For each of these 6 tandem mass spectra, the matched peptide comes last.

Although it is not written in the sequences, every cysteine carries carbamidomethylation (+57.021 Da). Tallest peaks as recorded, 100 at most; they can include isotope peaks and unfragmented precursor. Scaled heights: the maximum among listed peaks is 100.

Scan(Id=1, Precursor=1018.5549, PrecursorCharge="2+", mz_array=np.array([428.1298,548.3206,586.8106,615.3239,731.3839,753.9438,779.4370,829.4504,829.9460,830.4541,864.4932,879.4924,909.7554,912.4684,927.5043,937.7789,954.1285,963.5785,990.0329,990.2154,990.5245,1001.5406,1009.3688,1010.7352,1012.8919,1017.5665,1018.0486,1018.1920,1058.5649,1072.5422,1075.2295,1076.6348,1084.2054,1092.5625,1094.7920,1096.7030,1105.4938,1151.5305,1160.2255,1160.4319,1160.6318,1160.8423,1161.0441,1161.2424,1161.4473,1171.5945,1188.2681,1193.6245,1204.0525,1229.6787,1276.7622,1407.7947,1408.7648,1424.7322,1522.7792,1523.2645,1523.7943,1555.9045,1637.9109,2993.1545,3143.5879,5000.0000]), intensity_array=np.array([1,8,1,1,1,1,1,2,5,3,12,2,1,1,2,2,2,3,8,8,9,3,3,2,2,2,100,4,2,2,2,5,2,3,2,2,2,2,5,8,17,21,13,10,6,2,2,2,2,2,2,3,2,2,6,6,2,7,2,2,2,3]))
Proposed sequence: DLANDVMSLLVSTKPYIR selected as M+1
ID confidence: 90%
Fragment annotation:
- parent++, 1018.0486
- y7, 864.4932
- y4, 548.3206
- y9, 1076.6348
- y8, 963.5785
- y12, 1407.7947
- b11, 1171.5945
- b10, 1072.5422
- y11, 1276.7622
- y13++, 753.9438

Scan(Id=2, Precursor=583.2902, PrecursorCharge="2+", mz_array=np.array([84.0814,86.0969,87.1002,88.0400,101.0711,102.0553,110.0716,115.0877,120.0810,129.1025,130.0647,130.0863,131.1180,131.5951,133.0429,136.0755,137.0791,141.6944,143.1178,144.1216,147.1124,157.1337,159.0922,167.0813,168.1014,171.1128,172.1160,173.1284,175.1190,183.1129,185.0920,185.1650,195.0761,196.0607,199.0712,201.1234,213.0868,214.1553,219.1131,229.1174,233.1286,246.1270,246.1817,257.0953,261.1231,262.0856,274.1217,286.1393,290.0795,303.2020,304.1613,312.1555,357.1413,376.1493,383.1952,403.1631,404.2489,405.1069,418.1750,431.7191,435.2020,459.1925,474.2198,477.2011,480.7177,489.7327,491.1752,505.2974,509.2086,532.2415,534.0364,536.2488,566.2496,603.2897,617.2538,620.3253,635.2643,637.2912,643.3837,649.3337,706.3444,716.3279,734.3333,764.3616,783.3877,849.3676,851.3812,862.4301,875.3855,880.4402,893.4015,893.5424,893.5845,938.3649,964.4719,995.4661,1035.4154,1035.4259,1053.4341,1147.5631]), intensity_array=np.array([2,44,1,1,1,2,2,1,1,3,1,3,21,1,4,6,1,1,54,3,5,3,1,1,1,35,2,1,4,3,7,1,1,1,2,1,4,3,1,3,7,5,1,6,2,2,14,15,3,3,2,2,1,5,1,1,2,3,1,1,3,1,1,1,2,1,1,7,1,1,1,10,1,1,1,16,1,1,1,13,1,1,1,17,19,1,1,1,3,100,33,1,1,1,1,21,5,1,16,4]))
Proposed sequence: GLDPYDTTGVK
ID confidence: 99%
Fragment annotation:
- y8, 880.4402
- a2, 143.1178
- imm. L/I, 86.0969
- b2, 171.1128
- y9, 995.4661
- y7, 783.3877
- y6, 620.3253
- b3, 286.1393
- internal DP-CO, 185.0920
- y5, 505.2974
- internal PY-CO, 233.1286
- imm. Y, 136.0755
- y1, 147.1124
- internal DPY, 376.1493
- internal DP, 213.0868
- y1-H2O, 129.1025
- y3, 303.2020
- a2 13C, 144.1216
- y1-NH3, 130.0863
- internal LD, 229.1174
- internal PY, 261.1231
- b2 13C, 172.1160
- y4, 404.2489
- imm. K-NH3, 84.0814
- internal LD-CO, 201.1234
- imm. D, 88.0400
- imm. L/I 13C, 87.1002
- y8-H2O, 862.4301
- internal DPYD, 491.1752
- internal PYDTTG, 635.2643
- b4, 383.1952
- y8-H2O++, 431.7191
- internal PYDT, 477.2011
- y2, 246.1817
- imm. Y 13C, 137.0791

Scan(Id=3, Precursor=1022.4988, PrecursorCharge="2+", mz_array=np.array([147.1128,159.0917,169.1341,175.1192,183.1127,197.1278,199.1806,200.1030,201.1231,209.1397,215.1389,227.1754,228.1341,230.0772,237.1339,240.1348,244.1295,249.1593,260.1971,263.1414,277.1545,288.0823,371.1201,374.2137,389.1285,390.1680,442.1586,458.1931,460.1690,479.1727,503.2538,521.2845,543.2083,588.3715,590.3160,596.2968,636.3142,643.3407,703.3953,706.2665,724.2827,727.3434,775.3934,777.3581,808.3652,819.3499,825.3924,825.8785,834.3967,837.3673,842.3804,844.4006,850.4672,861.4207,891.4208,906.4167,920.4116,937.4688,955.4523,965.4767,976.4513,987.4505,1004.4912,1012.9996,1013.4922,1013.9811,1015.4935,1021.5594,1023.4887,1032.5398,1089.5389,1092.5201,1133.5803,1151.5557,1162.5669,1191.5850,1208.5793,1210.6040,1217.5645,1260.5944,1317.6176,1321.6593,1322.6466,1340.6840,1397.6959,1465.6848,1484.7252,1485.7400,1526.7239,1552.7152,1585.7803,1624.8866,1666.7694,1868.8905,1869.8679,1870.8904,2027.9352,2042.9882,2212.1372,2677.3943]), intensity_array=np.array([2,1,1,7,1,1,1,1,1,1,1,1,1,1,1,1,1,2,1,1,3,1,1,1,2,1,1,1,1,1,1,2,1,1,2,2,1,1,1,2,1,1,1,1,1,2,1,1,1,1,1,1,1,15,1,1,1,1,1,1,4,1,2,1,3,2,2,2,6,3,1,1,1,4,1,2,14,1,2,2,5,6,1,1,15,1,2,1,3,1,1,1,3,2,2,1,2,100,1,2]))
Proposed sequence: LYVDSFGGNIDPQDFAQR selected as M+2
ID confidence: 90%
Fragment annotation:
- y7, 861.4207
- y1, 175.1192
- y12, 1317.6176
- y8, 976.4513
- y15, 1666.7694
- b2, 277.1545
- a2, 249.1593
- y11, 1260.5944
- y4, 521.2845
- y9, 1089.5389
- y7-NH3, 844.4006
- y3, 374.2137
- y5, 636.3142

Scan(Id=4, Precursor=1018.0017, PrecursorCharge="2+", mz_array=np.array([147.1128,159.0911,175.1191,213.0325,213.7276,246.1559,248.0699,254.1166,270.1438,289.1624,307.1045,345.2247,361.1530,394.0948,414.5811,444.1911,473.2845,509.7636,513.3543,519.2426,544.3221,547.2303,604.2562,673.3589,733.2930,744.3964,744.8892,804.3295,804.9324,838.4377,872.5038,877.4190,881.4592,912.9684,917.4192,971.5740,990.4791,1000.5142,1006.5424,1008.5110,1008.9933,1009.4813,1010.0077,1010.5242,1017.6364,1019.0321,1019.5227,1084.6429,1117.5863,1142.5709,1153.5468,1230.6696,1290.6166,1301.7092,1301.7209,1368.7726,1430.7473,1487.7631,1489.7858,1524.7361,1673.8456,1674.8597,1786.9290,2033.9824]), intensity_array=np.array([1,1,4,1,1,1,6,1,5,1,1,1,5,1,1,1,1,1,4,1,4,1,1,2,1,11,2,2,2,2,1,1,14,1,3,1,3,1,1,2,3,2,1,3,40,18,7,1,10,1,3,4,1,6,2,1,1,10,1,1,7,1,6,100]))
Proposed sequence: SCLWGEALVHHAEAQVAR selected as M+1
ID confidence: 99%
Fragment annotation:
- y8, 881.4592
- y7, 744.3964
- y10, 1117.5863
- y14, 1487.7631
- y15, 1673.8456
- y16, 1786.9290
- b2, 248.0699
- y12, 1301.7092
- b3, 361.1530
- y5, 544.3221
- y11, 1230.6696
- y1, 175.1191
- b10, 1153.5468
- parent-NH3++, 1008.9933
- b8, 917.4192
- y6, 673.3589
- b7, 804.3295
- parent-H2O++, 1008.5110
- y13, 1430.7473
- y15 13C, 1674.8597
- y9++, 509.7636
- b4, 547.2303
- y9-H2O, 1000.5142
- y2, 246.1559
- b11, 1290.6166
- b6, 733.2930
- internal WGEA, 444.1911
- y4, 473.2845
- b5, 604.2562
- imm. W, 159.0911
- y3, 345.2247

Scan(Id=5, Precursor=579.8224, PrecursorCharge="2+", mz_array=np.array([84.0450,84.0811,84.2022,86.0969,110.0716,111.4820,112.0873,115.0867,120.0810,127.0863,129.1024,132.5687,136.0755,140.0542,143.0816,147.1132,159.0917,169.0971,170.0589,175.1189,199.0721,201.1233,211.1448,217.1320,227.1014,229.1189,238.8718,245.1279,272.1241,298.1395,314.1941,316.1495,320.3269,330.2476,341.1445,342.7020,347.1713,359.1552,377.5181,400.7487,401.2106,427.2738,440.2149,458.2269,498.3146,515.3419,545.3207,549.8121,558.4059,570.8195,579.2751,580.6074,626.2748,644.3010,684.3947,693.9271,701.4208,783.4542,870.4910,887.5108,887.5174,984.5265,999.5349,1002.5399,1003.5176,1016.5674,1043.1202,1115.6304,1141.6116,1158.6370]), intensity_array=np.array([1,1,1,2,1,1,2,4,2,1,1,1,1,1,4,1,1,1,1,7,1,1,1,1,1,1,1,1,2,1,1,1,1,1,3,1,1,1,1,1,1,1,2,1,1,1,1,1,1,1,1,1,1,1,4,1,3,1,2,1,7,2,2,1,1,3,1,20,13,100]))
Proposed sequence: [+43.0058]-VESVWALRR
ID confidence: 90%
Fragment annotation:
- parent, 1158.6370
- y1, 175.1189
- y7, 887.5174
- y5-NH3, 684.3947
- a1, 115.0867
- b1, 143.0816
- b3-H2O, 341.1445
- y8, 1016.5674
- y5, 701.4208
- imm. L/I, 86.0969
- b8, 984.5265
- y7-NH3, 870.4910
- b2, 272.1241
- y8-NH3, 999.5349
- imm. R-NH3, 112.0873
- b4-H2O, 440.2149
- y4-NH3, 498.3146
- b3, 359.1552
- y3-NH3, 427.2738
- internal ESV, 316.1495
- y4, 515.3419
- internal ESV-H2O, 298.1395
- imm. W, 159.0917
- y6++, 400.7487
- y2-NH3, 314.1941
- parent-H2O++, 570.8195
- y5-NH3++, 342.7020
- b5, 644.3010
- imm. E-H2O, 84.0450
- b4, 458.2269

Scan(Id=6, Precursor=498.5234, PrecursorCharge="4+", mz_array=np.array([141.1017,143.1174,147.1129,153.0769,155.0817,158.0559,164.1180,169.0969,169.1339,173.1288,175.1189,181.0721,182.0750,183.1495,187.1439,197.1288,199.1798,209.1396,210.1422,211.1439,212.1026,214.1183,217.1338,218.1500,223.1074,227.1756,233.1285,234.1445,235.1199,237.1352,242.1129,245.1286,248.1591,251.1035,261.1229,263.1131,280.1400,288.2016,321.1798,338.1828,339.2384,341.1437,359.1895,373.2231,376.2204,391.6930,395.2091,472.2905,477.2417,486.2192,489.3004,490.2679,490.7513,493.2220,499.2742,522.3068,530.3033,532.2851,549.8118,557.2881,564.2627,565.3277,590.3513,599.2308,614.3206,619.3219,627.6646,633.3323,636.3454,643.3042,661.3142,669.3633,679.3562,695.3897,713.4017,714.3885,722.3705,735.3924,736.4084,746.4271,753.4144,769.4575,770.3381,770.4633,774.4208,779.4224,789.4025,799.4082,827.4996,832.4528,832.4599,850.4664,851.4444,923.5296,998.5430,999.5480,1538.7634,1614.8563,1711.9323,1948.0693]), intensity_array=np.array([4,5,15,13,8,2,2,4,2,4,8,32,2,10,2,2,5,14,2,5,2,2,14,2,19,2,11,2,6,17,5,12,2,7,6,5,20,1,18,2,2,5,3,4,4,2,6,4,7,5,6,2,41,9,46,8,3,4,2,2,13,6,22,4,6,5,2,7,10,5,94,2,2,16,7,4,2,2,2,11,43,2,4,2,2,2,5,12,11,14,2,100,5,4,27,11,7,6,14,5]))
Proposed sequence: [+43.0058]-HVPGSPFKVPIKPAGDSSK
ID confidence: 90%
Fragment annotation:
- y7, 661.3142
- b1, 181.0721
- b2, 280.1400
- y3, 321.1798
- y1, 147.1129
- y17, 1711.9323
- y6, 564.2627
- a1, 153.0769
- y5, 493.2220
- y8++, 395.2091
- b5++, 261.1229
- y8, 789.4025
- internal PGS, 242.1129
- internal PAGD, 341.1437
- y7-H2O, 643.3042
- internal PFKV, 472.2905
- internal PFK, 373.2231
- internal PIK, 339.2384
- y2, 234.1445
- y11++, 549.8118
- y15++, 779.4224
- b1 13C, 182.0750

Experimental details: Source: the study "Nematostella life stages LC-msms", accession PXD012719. Species: Nematostella vectensis. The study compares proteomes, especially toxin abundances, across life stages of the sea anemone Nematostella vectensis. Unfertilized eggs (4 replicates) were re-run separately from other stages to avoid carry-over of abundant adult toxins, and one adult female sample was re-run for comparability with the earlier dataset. Digestion of the proteins employed trypsin. Spectra were acquired on Q Exactive. Processing: isotope clusters collapsed and converted to charge 1; other peaks left as measured.